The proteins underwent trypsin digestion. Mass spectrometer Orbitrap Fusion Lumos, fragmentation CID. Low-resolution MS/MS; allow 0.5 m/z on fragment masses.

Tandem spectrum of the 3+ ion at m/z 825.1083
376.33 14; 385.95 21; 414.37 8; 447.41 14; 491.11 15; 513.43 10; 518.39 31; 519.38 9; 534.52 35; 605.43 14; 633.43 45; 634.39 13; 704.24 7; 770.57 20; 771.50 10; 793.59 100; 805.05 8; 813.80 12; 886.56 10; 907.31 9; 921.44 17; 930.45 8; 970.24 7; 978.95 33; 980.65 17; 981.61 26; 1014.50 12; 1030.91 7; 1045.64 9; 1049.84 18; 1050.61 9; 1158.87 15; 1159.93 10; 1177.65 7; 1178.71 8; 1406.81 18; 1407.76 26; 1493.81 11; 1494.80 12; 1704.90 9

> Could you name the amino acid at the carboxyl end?
The residue is lysine (K).

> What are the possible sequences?
(tmt)-ALVNTTGYQNDSPLHDAAK(tmt)
Certainty: 99%
Other candidates: nothing close

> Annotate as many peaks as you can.
m/z 376.33: y_1
m/z 447.41: y_2
m/z 518.39: y_3
m/z 633.43: y_4
m/z 770.57: y_5
m/z 385.95: y_5++
m/z 980.65: y_7
m/z 491.11: y_7++
m/z 534.52: y_8++
m/z 1030.91: y_17++
m/z 414.37: b_2
m/z 513.43: b_3
m/z 886.56: b_7
m/z 1177.65: b_9
m/z 1406.81: b_11
m/z 1493.81: b_12
m/z 921.44: b_15++
m/z 978.95: b_16++
m/z 1014.50: b_17++
m/z 1049.84: b_18++
m/z 1407.76: y_11-NH3
m/z 519.38: y_3 isotope
m/z 634.39: y_4 isotope
m/z 771.50: y_5 isotope

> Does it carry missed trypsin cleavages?
There are none.